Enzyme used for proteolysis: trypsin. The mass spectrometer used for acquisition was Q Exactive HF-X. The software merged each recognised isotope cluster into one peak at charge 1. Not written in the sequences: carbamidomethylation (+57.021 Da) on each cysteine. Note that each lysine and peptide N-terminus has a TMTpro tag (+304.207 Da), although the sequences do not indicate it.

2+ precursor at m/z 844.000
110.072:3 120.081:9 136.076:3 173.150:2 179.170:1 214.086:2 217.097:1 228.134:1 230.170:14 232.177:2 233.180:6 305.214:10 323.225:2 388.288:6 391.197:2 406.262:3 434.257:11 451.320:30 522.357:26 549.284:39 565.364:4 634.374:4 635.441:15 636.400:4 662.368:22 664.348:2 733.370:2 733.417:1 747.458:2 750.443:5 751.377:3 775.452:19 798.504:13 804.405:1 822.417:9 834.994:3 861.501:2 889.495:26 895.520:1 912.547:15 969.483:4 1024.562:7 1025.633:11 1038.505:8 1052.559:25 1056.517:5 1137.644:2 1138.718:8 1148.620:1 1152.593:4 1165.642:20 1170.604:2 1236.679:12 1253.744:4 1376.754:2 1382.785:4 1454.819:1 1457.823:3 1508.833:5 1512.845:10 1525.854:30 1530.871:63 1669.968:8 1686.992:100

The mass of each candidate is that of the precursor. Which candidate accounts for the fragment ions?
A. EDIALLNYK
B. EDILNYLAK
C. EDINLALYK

Select B (EDILNYLAK). Counting the matched b and y ions gives 9 for A, 16 for B and 10 for C.

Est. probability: 99%
Interpreted peaks: Y immonium 136.076, internal LN 228.134, cleaved tag 305.214, internal LNY 391.197, a1 406.262, b1 434.257, y1 451.320, y2 522.357, b2 549.284, a3 634.374, y3 635.441, b3 662.368, a4 747.458, b4 775.452, y4 798.504, parent-H2O++ 834.994, a5 861.501, b5 889.495, y5-NH3 895.520, y5 912.547, a6 1024.562, y6 1025.633, b6 1052.559, a7 1137.644, y7 1138.718, b7-NH3 1148.620, b7 1165.642, b8 1236.679, y8 1253.744, parent 1686.992